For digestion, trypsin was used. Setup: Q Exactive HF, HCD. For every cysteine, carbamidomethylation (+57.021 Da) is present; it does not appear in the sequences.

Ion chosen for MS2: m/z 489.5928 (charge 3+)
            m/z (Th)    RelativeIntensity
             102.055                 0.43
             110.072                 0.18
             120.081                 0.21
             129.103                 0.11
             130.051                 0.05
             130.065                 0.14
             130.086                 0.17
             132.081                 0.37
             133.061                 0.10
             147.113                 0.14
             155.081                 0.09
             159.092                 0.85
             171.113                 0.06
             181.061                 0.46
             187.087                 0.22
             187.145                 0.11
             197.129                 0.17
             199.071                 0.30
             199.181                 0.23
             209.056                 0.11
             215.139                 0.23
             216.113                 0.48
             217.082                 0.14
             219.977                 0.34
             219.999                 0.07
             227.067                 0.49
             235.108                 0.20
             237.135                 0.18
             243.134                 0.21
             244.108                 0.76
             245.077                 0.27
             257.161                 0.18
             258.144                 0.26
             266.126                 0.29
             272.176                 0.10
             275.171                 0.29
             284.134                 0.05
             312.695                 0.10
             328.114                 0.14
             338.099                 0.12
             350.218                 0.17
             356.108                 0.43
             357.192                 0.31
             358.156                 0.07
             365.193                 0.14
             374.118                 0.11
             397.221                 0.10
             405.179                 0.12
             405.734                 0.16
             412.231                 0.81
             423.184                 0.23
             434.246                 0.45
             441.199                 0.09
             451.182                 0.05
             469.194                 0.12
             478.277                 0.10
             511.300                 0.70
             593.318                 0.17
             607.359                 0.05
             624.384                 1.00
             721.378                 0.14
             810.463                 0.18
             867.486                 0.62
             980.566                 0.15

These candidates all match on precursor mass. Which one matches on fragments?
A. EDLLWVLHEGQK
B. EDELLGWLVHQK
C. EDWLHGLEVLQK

B; EDELLGWLVHQK. Matched b and y ions per candidate: 6 for A, 13 for B and 3 for C.

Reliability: 0.99
Fragment ions:
m/z 102.055: a1
m/z 110.072: immonium H
m/z 129.103: y1-H2O
m/z 130.086: y1-NH3
m/z 147.113: y1
m/z 159.092: immonium W
m/z 171.113: internal-LG
m/z 215.139: internal-EL-CO
m/z 216.113: internal-GW-CO
m/z 217.082: a2
m/z 227.067: b2-H2O
m/z 237.135: internal-VH
m/z 243.134: internal-EL
m/z 244.108: internal-GW
m/z 245.077: b2
m/z 257.161: y2-H2O
m/z 258.144: y2-NH3
m/z 266.126: internal-HQ
m/z 275.171: y2
m/z 312.695: y5(2+)
m/z 350.218: internal-LVH
m/z 356.108: b3-H2O
m/z 357.192: internal-LGW
m/z 365.193: internal-VHQ
m/z 374.118: b3
m/z 397.221: y6-NH3(2+)
m/z 405.734: y6(2+)
m/z 412.231: y3
m/z 434.246: y7(2+)
m/z 469.194: b4-H2O
m/z 478.277: internal-LVHQ
m/z 511.300: y4
m/z 607.359: y5-NH3
m/z 624.384: y5
m/z 810.463: y6
m/z 867.486: y7
m/z 980.566: y8